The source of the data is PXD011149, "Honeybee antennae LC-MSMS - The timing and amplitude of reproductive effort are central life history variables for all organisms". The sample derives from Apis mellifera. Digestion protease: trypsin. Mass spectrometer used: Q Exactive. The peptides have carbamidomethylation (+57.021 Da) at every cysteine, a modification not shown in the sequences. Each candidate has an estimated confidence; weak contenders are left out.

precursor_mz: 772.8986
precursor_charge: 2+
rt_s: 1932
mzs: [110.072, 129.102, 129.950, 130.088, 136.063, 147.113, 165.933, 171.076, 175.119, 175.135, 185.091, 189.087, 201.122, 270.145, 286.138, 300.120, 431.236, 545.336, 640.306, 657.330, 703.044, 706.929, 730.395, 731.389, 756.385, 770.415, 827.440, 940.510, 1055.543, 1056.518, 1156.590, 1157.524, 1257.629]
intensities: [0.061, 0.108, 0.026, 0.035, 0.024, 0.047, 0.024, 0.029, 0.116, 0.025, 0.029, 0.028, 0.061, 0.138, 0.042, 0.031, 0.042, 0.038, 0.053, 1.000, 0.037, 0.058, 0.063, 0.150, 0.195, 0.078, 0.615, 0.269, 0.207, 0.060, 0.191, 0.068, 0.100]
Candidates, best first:
1. TSVTTDLGIPEQQR, 0.99
PTMs: none; Chemical formula: C64H109N19O25; Theoretical neutral mass: 1543.7842 Da; Explained intensity: 73%; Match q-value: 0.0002; Source protein: Titin (LOC551259, A0A7M7ML53); Residues: 6045-6058; Neutral mass: 1543.783 Da; Order taken from the database: T1-S2, P10-E11
Labelled peaks:
mz,ion
171.076,b2-H2O+
175.119,y1+
189.087,b2+
201.122,int(VT)
270.145,b3-H2O+
286.138,int(DLG)
431.236,y3+
640.306,y5-NH3+
657.330,y5+
770.415,y6+
827.440,y7+
940.510,y8+
1055.543,y9+
1156.590,y10+
1257.629,y11+